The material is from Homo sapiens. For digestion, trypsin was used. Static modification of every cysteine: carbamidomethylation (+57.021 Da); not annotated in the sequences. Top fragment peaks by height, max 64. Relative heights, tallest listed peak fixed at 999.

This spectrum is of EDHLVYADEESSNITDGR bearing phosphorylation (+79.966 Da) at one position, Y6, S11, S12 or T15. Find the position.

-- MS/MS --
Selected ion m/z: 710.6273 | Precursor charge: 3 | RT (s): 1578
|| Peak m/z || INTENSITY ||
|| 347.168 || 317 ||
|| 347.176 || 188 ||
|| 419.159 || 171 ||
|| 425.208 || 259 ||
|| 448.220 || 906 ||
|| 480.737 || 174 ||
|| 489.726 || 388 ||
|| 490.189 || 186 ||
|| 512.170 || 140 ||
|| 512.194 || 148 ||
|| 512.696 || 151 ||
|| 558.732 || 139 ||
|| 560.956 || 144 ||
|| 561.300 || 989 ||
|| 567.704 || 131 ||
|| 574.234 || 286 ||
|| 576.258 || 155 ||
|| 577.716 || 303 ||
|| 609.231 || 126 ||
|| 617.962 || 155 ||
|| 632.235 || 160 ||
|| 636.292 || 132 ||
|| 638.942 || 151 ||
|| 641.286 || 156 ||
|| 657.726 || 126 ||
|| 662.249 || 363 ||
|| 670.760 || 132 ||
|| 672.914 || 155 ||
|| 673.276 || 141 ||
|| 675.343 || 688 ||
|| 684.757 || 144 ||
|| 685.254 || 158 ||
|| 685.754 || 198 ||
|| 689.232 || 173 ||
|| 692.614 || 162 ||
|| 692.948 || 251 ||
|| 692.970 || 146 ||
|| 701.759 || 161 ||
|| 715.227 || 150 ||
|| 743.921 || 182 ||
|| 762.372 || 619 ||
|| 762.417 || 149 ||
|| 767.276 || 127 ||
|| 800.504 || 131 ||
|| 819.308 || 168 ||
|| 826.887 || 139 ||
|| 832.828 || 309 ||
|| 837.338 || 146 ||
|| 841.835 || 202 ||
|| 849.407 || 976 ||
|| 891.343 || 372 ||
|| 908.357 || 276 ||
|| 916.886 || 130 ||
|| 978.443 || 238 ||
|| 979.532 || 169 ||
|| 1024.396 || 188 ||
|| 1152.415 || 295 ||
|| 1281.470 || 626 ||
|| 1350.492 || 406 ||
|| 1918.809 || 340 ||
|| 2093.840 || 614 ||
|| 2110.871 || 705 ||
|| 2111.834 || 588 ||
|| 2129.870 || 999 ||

The site that agrees with y9++ at 489.726, y8 at 849.407 and b10 at 1281.470 is Y6 and not S11. There is a fit between y7 at 762.372, y8 at 849.407 and b10 at 1281.470 and Y6, and none between y7 at 762.372, y8 at 849.407 and b10 at 1281.470 and S12. Fits Y6, not T15: y4 at 448.220, y5 at 561.300 and y8 at 849.407. The position is Y6, as in EDHLVY(+79.97)ADEESSNITDGR.

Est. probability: 99%
Assigned peaks:
- y3, 347.168
- y4, 448.220
- y5, 561.300
- y6, 675.343
- y7, 762.372
- y8, 849.407
- y8++, 425.208
- y9, 978.443
- y9++, 489.726
- b6++, 419.159
- b7, 908.357
- b8++, 512.194
- b9, 1152.415
- b10, 1281.470
- b11++, 684.757
- b14++, 841.835
- b6-H2O, 819.308
- b9-H2O++, 567.704
- b10-H2O++, 632.235
- b11-H2O, 1350.492
- b14-H2O++, 832.828
- precursor, 2129.870
- b8++ 13C, 512.696
- b11++ 13C, 685.254
- b11++ 13C2, 685.754